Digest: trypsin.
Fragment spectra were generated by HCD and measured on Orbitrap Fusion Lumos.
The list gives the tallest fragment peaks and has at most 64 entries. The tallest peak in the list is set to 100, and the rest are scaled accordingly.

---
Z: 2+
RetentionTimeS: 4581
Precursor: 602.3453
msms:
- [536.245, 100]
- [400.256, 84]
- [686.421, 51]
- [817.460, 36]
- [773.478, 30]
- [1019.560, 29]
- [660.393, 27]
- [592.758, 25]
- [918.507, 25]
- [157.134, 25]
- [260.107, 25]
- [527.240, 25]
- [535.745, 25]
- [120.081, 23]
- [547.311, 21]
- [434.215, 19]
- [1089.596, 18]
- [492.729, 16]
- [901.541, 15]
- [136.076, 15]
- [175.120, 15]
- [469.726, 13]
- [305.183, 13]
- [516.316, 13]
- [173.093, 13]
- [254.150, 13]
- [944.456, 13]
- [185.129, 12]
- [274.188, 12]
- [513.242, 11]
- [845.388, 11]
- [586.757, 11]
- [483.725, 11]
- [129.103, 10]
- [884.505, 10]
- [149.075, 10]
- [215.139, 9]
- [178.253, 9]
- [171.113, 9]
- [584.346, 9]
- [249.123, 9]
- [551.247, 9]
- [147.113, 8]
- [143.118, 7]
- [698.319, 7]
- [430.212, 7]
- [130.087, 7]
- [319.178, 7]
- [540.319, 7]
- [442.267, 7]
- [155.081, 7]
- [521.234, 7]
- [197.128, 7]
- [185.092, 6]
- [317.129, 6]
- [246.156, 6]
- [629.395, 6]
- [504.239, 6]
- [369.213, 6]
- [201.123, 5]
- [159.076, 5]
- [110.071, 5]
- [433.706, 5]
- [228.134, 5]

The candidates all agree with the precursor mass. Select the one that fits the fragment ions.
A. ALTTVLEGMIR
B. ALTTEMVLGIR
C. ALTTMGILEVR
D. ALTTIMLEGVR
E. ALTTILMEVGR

C
Matching the b and y ions to the spectrum gives 5 for A, 5 for B, 9 for C, 6 for D and 5 for E.

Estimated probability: 0.99
Fragment matches:
  157.134 a2
  175.120 y1
  185.129 b2
  274.188 y2
  369.213 b4-H2O
  516.316 y4
  629.395 y5
  686.421 y6
  817.460 y7
  918.507 y8
  1019.560 y9
Likely co-fragmented peptide: LGMQLILEGTK (2+, m/z 601.85): y1 147.113, b2 171.113, y3 305.183, b4 430.212, y5 547.311, y6 660.393, y7 773.478, y8 901.541, y10 1089.596